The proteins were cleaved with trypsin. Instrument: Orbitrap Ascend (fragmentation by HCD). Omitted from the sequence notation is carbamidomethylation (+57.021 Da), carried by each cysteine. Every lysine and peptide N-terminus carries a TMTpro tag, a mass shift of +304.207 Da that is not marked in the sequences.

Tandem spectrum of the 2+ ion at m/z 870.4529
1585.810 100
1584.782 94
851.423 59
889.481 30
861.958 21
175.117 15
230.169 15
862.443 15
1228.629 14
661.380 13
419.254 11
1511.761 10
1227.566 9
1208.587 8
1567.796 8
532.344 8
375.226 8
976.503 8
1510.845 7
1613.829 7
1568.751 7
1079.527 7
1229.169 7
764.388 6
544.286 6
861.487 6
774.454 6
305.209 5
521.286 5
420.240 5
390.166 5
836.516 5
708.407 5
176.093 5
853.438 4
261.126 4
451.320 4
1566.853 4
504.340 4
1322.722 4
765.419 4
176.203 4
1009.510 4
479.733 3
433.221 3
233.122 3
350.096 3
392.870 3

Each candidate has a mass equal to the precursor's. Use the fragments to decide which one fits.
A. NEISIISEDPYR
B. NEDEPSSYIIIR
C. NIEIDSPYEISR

C
Count of matched b and y ions: 5 for A, 2 for B and 10 for C.

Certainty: 99%
Interpreted peaks: 851.423 -> y(7)+; 889.481 -> b(5)+; 861.958 -> parent-NH3++; 175.117 -> y(1)+; 661.380 -> b(3)+; 419.254 -> b(1)+; 1208.587 -> y(10)+; 532.344 -> b(2)+; 375.226 -> y(3)+; 976.503 -> b(6)+; 1079.527 -> y(9)+; 764.388 -> y(6)+; 774.454 -> b(4)+; 305.209 -> tag ion; 390.166 -> int PYE; 504.340 -> a(2)+